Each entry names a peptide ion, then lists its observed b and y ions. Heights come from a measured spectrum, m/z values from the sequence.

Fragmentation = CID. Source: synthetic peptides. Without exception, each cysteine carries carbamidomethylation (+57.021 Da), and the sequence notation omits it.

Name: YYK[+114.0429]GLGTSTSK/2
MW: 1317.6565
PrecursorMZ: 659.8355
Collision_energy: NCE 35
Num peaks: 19
234.145 2 y_2
327.134 5 b_2
335.193 2 y_3
422.225 8 y_4
496.772 50 y_9^2+
523.272 5 y_5
569.272 66 b_3
578.304 23 y_10^2+
580.294 38 y_6
626.293 7 b_4
693.378 10 y_7
739.377 20 b_5
750.399 100 y_8
796.399 3 b_6
897.446 5 b_7
984.479 1 b_8
992.537 35 y_9
1085.526 2 b_9
1172.558 3 b_10

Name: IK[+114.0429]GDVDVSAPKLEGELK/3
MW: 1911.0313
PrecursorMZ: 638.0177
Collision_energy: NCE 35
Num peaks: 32
260.197 9 y_2
356.229 5 b_2
413.251 2 b_3
421.224 2 b_7^2+
446.261 4 y_4
457.271 12 y_8^2+
464.740 1 b_8^2+
492.790 4 y_9^2+
500.259 1 b_9^2+
528.278 2 b_4
536.306 3 y_10^2+
575.304 2 y_5
585.840 27 y_11^2+
627.346 3 b_5
669.375 1 b_12^2+
688.388 5 y_6
692.888 8 y_13^2+
733.896 3 b_13^2+
742.373 11 b_6
750.401 6 y_14^2+
762.407 1 b_14^2+
778.912 100 y_15^2+
816.483 2 y_7
826.928 16 b_15^2+
841.441 7 b_7
883.470 4 b_16^2+
899.981 7 y_16^2+
913.535 13 y_8
928.473 4 b_8
984.572 3 y_9
999.511 10 b_9
1071.604 3 y_10

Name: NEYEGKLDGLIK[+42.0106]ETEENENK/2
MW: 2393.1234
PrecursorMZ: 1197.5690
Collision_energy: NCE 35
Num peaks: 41
390.198 2 y_3
407.156 5 b_3
504.241 8 y_4
536.199 3 b_4
593.220 4 b_5
633.284 7 y_5
638.307 1 y_10^2+
721.315 4 b_6
762.326 9 y_6
766.386 2 b_13^2+
780.873 1 y_13^2+
816.909 8 b_14^2+
834.399 19 b_7
837.415 1 y_14^2+
863.374 26 y_7
929.973 21 y_16^2+
949.426 60 b_8
992.417 32 y_8
994.495 12 y_17^2+
1002.973 2 b_17^2+
1006.448 4 b_9
1067.495 10 b_18^2+
1076.026 43 y_18^2+
1119.532 16 b_10
1124.516 5 b_19^2+
1140.547 5 y_19^2+
1162.522 67 y_9
1232.616 23 b_11
1275.606 32 y_10
1388.690 8 y_11
1402.721 20 b_12
1445.712 100 y_12
1531.764 16 b_13
1560.739 36 y_13
1632.812 7 b_14
1673.823 28 y_14
1761.854 8 b_15
1801.918 2 y_15
1858.939 12 y_16
1890.897 10 b_16
1987.982 2 y_17

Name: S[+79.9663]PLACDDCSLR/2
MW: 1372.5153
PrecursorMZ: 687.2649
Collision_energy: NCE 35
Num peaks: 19
265.058 2 b_2
288.203 2 y_2
375.235 6 y_3
378.142 40 b_3
449.180 19 b_4
463.179 7 y_7^2+
498.697 18 y_8^2+
535.266 16 y_4
555.239 33 y_9^2+
603.766 11 y_10^2+
609.210 5 b_5
650.293 15 y_5
724.237 5 b_6
765.320 26 y_6
839.264 6 b_7
925.350 95 y_7
996.387 100 y_8
1109.471 3 y_9
1199.411 1 b_10

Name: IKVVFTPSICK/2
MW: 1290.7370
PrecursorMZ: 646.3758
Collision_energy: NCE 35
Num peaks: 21
242.186 22 b_2
307.143 6 y_2
341.255 18 b_3
420.228 1 y_3
440.323 16 b_4
476.252 1 y_8^2+
493.308 2 b_9^2+
507.260 3 y_4
525.786 2 y_9^2+
573.323 3 b_10^2+
587.392 17 b_5
589.834 28 y_10^2+
604.312 35 y_5
688.439 17 b_6
705.360 32 y_6
852.428 63 y_7
872.524 2 b_8
951.497 68 y_8
985.608 9 b_9
1050.565 100 y_9
1145.639 6 b_10

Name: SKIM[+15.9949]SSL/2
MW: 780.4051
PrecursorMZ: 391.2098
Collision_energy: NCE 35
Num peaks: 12
132.102 25 y_1
216.134 50 b_2
219.134 12 y_2
306.166 61 y_3
325.663 26 b_6^2+
329.218 12 b_3
347.694 31 y_6^2+
453.201 14 y_4
476.254 100 b_4
563.286 18 b_5
566.285 81 y_5
650.318 67 b_6

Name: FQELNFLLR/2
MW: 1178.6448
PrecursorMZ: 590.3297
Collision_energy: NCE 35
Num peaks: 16
175.119 2 y_1
276.134 31 b_2
288.203 10 y_2
388.245 3 y_6^2+
401.287 11 y_3
405.177 13 b_3
516.795 8 y_8^2+
518.261 8 b_4
548.355 10 y_4
632.304 3 b_5
662.398 27 y_5
775.482 31 y_6
779.372 3 b_6
892.456 4 b_7
904.525 100 y_7
1005.540 4 b_8

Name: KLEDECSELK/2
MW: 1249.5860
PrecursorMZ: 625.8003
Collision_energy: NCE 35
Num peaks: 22
242.186 13 b_2
260.197 33 y_2
371.229 11 b_3
389.239 5 y_3
431.684 1 b_7^2+
440.689 6 y_7^2+
476.271 8 y_4
486.256 45 b_4
496.205 3 b_8^2+
505.211 3 y_8^2+
552.747 3 b_9^2+
561.753 12 y_9^2+
615.298 7 b_5
636.302 17 y_5
765.345 75 y_6
775.329 6 b_6
862.361 8 b_7
880.372 46 y_7
991.404 99 b_8
1009.414 100 y_8
1104.488 42 b_9
1122.498 96 y_9

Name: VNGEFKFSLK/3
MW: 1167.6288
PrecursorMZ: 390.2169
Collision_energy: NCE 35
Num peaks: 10
147.113 1 y_1
214.119 6 b_2
311.700 1 y_5^2+
347.229 1 y_3
385.234 9 y_6^2+
400.183 2 b_4
478.266 36 y_8^2+
494.297 6 y_4
511.769 1 b_9^2+
535.287 100 y_9^2+

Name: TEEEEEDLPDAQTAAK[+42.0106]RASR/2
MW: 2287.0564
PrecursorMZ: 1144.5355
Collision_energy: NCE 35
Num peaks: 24
489.183 3 b_4
551.310 23 y_10^2+
608.823 5 y_11^2+
657.350 5 y_12^2+
713.892 100 y_13^2+
747.268 1 b_6
771.405 7 y_14^2+
835.926 5 y_15^2+
862.295 7 b_7
900.395 7 b_16^2+
902.517 2 y_8
964.969 4 y_17^2+
975.379 9 b_8
1029.490 24 y_18^2+
1030.575 1 y_9
1057.480 1 b_19^2+
1072.432 1 b_9
1094.012 3 y_19^2+
1101.612 61 y_10
1187.459 3 b_10
1313.692 4 y_12
1386.554 1 b_12
1426.776 6 y_13
1955.883 1 b_17

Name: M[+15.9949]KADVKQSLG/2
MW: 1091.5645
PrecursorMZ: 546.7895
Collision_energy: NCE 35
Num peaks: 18
189.123 5 y_2
276.155 34 y_3
345.186 5 b_6^2+
347.175 25 b_3
404.214 11 y_4
409.224 12 y_8^2+
452.731 25 b_8^2+
462.202 53 b_4
473.272 12 y_9^2+
509.273 100 b_9^2+
532.309 41 y_5
561.270 51 b_5
631.377 45 y_6
689.365 20 b_6
746.404 42 y_7
817.441 76 y_8
904.456 5 b_8
945.536 3 y_9